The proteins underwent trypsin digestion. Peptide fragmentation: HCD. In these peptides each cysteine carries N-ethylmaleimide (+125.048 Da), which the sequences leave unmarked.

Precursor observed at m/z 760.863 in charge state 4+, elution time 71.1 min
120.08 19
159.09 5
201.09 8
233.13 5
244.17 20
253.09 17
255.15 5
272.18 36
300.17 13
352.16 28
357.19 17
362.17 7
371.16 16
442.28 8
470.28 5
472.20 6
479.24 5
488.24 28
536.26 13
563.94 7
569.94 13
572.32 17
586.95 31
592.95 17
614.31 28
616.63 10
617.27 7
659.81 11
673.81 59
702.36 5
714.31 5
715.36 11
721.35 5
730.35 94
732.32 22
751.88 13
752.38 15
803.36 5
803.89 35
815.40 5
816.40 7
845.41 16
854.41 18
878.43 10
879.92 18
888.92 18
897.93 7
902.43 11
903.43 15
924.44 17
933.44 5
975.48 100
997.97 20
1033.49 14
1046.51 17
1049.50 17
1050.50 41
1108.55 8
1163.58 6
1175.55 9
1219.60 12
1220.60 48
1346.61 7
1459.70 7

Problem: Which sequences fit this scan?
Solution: DHVPSLMHGSDGLIFTSAEAPYTPGTDPK
Certainty: 0.99

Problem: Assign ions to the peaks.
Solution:
244.17 y2
614.31 y6
715.36 y7
878.43 y8
975.48 y9
488.24 y9++
1046.51 y10
1175.55 y11
253.09 b2
352.16 b3
617.27 b12++
1346.61 b13
673.81 b13++
1459.70 b14
730.35 b14++
803.89 b15++
536.26 b15+++
854.41 b16++
569.94 b16+++
897.93 b17++
933.44 b18++
997.97 b19++
1033.49 b20++
479.24 y9-H2O++
721.35 b14-H2O++
845.41 b16-H2O++
888.92 b17-H2O++
924.44 b18-H2O++
201.09 int. AE
362.17 int. PYT
371.16 int. PGTD
120.08 imm. F

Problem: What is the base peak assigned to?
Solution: The peak at m/z 975.48 belongs to y9, i.e. the last 9 residues (PYTPGTDPK), charge 1+.